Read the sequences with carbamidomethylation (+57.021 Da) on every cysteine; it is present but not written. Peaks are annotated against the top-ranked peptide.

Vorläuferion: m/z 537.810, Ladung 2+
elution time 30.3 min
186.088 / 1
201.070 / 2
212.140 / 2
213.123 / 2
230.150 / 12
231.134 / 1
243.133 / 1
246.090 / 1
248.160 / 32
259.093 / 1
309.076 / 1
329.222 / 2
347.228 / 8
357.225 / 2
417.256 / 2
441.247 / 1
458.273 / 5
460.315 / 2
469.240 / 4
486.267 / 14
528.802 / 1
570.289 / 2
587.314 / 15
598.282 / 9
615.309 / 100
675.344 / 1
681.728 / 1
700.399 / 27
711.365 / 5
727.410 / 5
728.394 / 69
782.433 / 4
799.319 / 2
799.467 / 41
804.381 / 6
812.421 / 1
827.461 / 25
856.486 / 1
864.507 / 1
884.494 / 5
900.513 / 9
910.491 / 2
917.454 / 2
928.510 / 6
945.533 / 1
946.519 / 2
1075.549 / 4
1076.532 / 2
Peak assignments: y2 +TK at 248.16, y3 +V at 347.23, y4 +I at 460.32, b3 +RSL at 357.23, b4 +E at 486.27, b5 +E at 615.31, b6 +I at 728.39, b7 +V at 827.46, b8 +T at 928.51, y2-18 at 230.15, y2-17 at 231.13, y3-18 at 329.22, b4-17 at 469.24, b5-17 at 598.28, b6-17 at 711.37, b8-18 at 910.49, a4 at 458.27, a5 at 587.31, a6 at 700.40, a7 at 799.47, a8 at 900.51, precursor-18^2 at 528.80, internal LE at 243.13, internal EE at 259.09
Ranked matches:
1. RSLEEIVTK (99%)
Modified residues: none; Bonds covered: 6 of 8; Source protein: I/6 autoantigen-like protein (LMXM_22_1460, E9AVX8); Taxon: Leishmania mexicana; Order not shown by the fragments: R1-L3

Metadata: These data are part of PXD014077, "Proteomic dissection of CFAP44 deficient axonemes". The sample analysed here came from Leishmania mexicana MHOM/GT/2001/U1103. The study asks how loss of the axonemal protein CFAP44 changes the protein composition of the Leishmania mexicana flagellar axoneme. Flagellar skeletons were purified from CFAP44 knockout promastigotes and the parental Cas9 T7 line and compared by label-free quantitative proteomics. The sample: strain: MHOM/GT/2001/U1103 Cas9 T7; material: flagellar skeletons (axonemes) of promastigotes; genotype: parental (Cas9 T7); extract: detergent- and salt-insoluble flagellar skeleton fraction. Digestion was done with trypsin. These are HCD spectra acquired on Q Exactive.